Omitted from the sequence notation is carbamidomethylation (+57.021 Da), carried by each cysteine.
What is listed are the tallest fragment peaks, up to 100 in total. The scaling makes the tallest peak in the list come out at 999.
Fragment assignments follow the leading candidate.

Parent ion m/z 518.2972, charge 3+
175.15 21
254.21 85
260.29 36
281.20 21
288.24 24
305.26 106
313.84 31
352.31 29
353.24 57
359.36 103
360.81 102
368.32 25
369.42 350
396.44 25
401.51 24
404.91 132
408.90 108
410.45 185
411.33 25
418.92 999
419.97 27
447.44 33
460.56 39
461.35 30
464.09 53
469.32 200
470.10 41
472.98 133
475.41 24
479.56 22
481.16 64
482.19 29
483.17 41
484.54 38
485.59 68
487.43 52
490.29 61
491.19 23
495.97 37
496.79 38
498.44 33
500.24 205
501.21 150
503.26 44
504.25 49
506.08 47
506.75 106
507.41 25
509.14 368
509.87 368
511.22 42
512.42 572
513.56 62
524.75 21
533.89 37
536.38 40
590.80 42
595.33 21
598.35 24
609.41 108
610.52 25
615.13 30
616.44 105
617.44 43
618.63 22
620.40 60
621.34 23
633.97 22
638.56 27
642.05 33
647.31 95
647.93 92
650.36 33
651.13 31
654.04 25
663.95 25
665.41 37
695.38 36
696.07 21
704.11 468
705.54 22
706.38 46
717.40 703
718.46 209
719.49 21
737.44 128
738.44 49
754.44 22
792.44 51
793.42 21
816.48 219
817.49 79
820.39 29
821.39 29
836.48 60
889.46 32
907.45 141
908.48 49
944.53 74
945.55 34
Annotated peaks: b2+ 254.21 | y2+ 260.29 | b5++ 305.26 | y6++ 359.36 | b3+ 368.32 | b6++ 369.42 | y7++ 408.90 | b7++ 418.92 | b8++ or y4-H2O+ 469.32 | y8++ 472.98 | y4+ 487.43 | p-H2O+++ 512.42 | y5-H2O+ 598.35 | b5+ 609.41 | b5+ iso1 610.52 | y5+ 616.44 | y5+ iso1 617.44 | b11++ 647.31 | b12++ 704.11 | y6+ 717.40 | y6+ iso1 718.46 | b6+ 737.44 | b6+ iso1 738.44 | y7+ 816.48 | y7+ iso1 817.49 | b7+ 836.48 | y8+ 944.53 | y8+ iso1 945.55
First choice: RPNLQQVTENLIK
Probability: 99%
Modified residues: none
Chemical formula: C67H117N21O21
Explained intensity: 57%
Bonds covered: 9 of 12
Protein's organism: Mus musculus
Residues the ladder does not order: R1-P2, L4-Q5, N10-L11

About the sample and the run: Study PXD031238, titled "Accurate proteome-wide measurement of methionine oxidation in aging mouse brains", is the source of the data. The sample comes from Mus musculus. Experimental condition: strain: C57BL/6; material: brain cortex. Digestion: trypsin. Peptides were fragmented with CID and the spectra were recorded on Orbitrap Fusion Lumos. MS2 resolution: low (0.5 m/z tolerance).